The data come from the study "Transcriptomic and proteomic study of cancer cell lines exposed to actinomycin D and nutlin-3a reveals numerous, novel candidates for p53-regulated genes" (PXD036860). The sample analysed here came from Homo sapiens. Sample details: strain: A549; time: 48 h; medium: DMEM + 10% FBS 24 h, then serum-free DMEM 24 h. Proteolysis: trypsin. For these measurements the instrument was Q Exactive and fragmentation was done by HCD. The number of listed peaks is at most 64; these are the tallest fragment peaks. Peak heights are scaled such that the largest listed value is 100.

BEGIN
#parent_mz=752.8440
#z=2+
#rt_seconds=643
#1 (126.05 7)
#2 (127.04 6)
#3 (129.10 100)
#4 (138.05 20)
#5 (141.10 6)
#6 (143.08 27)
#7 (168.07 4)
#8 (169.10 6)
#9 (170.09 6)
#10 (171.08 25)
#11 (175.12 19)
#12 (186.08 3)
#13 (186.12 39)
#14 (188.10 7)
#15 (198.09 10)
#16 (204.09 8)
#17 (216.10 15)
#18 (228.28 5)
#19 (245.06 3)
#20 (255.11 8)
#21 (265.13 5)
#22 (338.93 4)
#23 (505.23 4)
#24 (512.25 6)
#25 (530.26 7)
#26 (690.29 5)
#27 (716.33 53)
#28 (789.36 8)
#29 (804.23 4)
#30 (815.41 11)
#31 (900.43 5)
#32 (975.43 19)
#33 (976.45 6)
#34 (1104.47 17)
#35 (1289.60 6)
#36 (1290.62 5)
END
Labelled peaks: y6 at 716.33, y8 at 975.43, y1 at 175.12, y9 at 1104.47, b2 at 216.10, y7 at 815.41, b2-H2O at 198.09, b3-H2O at 255.11, b7 at 789.36, b5 at 530.26, a2 at 188.10, b5-H2O at 512.25, y11 at 1289.60, b6 at 690.29, y4 at 505.23
Suggested sequence: (cam)-GTGKEC(cam)VPNSNER
P(correct): 60%
Next best: another sequence or form (40%)
Measured neutral mass: 1503.673 Da